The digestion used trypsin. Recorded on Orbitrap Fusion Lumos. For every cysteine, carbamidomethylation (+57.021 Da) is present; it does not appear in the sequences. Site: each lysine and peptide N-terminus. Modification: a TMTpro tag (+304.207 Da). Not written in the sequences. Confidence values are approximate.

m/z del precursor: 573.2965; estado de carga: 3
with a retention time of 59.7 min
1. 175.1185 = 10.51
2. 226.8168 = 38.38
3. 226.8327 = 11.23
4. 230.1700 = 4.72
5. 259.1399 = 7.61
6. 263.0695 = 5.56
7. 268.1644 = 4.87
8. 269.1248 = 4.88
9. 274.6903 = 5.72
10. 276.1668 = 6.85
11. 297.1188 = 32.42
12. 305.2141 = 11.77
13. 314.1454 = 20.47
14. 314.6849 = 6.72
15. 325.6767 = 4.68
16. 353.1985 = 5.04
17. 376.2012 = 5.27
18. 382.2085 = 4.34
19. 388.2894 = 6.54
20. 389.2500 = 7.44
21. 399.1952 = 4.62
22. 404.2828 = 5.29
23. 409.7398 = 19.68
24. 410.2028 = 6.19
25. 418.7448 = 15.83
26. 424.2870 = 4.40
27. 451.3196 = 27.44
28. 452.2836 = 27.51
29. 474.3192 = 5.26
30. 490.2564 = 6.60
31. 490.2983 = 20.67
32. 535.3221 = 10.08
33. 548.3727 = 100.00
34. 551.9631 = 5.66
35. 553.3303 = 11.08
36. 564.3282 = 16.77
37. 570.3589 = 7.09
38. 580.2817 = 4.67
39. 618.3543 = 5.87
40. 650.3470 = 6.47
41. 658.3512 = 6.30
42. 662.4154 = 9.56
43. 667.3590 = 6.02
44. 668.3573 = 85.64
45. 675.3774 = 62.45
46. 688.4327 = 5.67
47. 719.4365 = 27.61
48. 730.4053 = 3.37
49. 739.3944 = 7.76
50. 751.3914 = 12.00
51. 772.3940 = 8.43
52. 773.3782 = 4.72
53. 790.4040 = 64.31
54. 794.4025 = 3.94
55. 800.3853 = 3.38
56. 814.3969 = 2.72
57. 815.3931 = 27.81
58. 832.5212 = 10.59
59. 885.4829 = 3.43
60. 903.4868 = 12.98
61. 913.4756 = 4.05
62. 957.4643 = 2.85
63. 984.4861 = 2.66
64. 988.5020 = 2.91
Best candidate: FTDM[Oxidation]IDGQTITR
Certainty: 99%
Elemental formula: C67[13C]7H121N17[15N]2O25S | Theoretical neutral mass: 1716.8677 Da | Explained intensity: 48% | Observed mass: 1716.868 Da | Order taken from the database: none
Peak assignments: 668.3573 [b3], 790.4040 [y7], 675.3774 [y6], 815.3931 [b4], 452.2836 [b1], 490.2983 [y4], 903.4868 [y8], 751.3914 [b4-CH4SO], 305.2141 [intact tag], 553.3303 [b2], 175.1185 [y1], 535.3221 [b2-H2O], 772.3940 [y7-H2O], 259.1399 [y2-NH3], 389.2500 [y3], 276.1668 [y2], 650.3470 [b3-H2O], 658.3512 [y6-NH3], 618.3543 [y5], 551.9631 [p-CH4SO+++], 263.0695 [int(DM[Oxidation])], 773.3782 [y7-NH3], 424.2870 [a1], 885.4829 [y8-H2O]